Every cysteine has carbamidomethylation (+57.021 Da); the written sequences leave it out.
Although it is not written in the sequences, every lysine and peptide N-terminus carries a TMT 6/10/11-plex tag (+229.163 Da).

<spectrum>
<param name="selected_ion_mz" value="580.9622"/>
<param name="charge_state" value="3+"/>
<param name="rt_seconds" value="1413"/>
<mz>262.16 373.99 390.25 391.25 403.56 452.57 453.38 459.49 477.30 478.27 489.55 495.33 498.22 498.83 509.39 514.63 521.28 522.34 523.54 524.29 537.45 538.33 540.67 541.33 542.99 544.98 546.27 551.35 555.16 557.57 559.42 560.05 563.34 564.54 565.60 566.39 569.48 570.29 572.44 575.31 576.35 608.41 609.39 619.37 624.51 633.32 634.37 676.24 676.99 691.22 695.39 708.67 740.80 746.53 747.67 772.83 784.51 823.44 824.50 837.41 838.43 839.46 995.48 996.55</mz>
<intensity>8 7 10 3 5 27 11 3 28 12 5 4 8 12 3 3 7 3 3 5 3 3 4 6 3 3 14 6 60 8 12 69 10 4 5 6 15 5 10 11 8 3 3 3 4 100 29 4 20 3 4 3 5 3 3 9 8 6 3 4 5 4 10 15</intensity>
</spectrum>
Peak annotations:
| m/z | ion |
|---|---|
| 262.16 | y2 |
| 390.25 | y3 |
| 477.30 | y4 |
| 633.32 | y6 |
| 746.53 | y7 |
| 521.28 | b2 |
| 608.41 | b3 |
| 695.39 | b4 |
| 823.44 | b5 |
| 995.48 | b7 |
| 498.22 | b7^2+ |
| 555.16 | b8^2+ |
| 575.31 | prec-H2O^3+ |
| 391.25 | y3 iso1 |
| 478.27 | y4 iso1 |
| 522.34 | b2 iso1 |
| 634.37 | y6 iso1 |
| 824.50 | b5 iso1 |
Possible peptides:
- YQSSQGDIGVSQSR: near certain
Mods: only the fixed ones; Molecular formula: C69[13C]4H118N21[15N]O27; Error: +0.4 ppm; Backbone bonds with an ion: 9 of 13; Protein match: Protein TANC2 (TANC2, Q9HCD6); Measured neutral mass: 1739.865 Da; Residues the ladder does not order: Y1-Q2, G6-D7, G9-V10, S13-R14

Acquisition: The origin of the sample is Homo sapiens. Experimental condition: run type: fraction series; strain: Jurkat; material: cells; health: T-cell acute lymphoblastic leukemia cell line; time: 4 hours; tmt channels: vehicle (DMSO) x3, ALV1 1 µM, ALV2 1 µM; fraction: 17. Protease for the digest: trypsin. Instrument = Orbitrap Fusion Lumos; fragmentation = CID. Fragment masses are of low resolution, good to about 0.5 m/z.